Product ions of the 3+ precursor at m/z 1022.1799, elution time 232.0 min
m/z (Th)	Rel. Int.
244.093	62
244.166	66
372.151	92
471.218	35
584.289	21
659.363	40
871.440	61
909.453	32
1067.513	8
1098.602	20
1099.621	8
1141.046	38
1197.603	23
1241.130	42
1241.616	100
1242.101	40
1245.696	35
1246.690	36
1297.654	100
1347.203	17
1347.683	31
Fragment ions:
659.36,y_5
871.44,y_7 +PD
1067.51,y_17 2+
1141.05,y_18 2+ +F
1197.60,y_19 2+ +L
1241.13,y_20 2+ +S
1297.65,y_21 2+ +L
1347.20,y_22 2+ +V
244.09,b_2 +DQ
372.15,b_3 +Q
471.22,b_4 +V
Putative peptide: DQQVLSLFTYDLHDYKQVPDWLNAR
ID confidence: high, 90%
Elemental formula: C140H206N36O42; Calculated monoisotopic mass: 3063.5090 Da; Error: +2.9 ppm; Bonds covered: 9 of 24; Protein's organism: Pseudomonas putida

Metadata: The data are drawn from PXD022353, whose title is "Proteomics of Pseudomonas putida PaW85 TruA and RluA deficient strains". The sample material stems from Pseudomonas putida KT2440. Sample details: strain: PaW85 (KT2440 isogenic); material: whole cells; genotype: rluA deletion; medium: M9 glucose + casamino acids; time: mid-log phase. Protease used: trypsin. Which instrument? LTQ Orbitrap XL.